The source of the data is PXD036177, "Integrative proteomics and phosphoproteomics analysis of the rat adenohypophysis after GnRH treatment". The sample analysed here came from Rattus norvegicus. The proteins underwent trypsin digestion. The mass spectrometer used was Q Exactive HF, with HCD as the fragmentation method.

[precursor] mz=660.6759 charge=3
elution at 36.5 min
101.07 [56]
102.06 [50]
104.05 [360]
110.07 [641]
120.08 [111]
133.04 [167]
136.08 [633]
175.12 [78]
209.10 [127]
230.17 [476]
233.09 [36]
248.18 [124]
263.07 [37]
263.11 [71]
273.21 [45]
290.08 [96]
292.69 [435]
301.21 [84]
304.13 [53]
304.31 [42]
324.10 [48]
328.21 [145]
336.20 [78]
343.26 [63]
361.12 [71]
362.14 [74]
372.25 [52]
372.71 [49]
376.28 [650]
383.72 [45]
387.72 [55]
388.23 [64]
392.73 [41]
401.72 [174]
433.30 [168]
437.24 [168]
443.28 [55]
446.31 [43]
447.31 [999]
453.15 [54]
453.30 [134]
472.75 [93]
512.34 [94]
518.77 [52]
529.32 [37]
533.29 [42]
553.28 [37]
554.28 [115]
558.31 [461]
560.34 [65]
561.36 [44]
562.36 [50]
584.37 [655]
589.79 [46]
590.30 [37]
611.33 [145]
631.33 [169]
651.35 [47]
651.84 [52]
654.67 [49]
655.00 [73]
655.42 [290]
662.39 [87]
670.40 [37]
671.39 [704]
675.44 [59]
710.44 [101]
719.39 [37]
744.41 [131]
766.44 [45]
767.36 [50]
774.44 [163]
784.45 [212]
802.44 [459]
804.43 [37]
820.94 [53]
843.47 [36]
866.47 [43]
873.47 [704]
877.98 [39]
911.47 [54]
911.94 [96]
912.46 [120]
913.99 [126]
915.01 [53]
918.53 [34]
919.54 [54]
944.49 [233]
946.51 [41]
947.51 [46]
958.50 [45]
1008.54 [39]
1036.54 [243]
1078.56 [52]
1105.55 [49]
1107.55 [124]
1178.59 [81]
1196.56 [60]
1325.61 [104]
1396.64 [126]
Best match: [TMT6plex]-AAADLMAYC[Carbamidomethyl]EAHAK[TMT6plex]
Certainty: 0.99
PTMs: a TMT 6/10/11-plex tag on the N-terminus, carbamidomethylation on C9 and a TMT 6/10/11-plex tag on K14 | Explained intensity: 70% | Precursor neutral mass: 1979.006 Da
Peak identities:
102.06	immonium E
104.05	immonium M
110.07	immonium H
133.04	immonium C(cam)
136.08	immonium Y
209.10	internal AH
230.17	whole tag
273.21	a1
290.08	internal C[Carbamidomethyl]E
292.69	y3++
301.21	b1
324.10	internal YC[Carbamidomethyl]
328.21	y4++
361.12	internal C[Carbamidomethyl]EA
372.25	b2
376.28	y1
383.72	y5-H2O++
392.73	y5++
443.28	b3
447.31	y2
453.15	internal YC[Carbamidomethyl]E
472.75	y6++
554.28	y7++
558.31	b4
584.37	y3
589.79	y8++
654.67	precursor-H2O+++
655.00	precursor-NH3+++
671.39	b5
766.44	y5-H2O
767.36	b12++
774.44	a6
784.45	y5
802.44	b6
873.47	b7
944.49	y6
1008.54	a8
1036.54	b8
1107.55	y7
1178.59	y8
1196.56	b9
1325.61	b10
1396.64	b11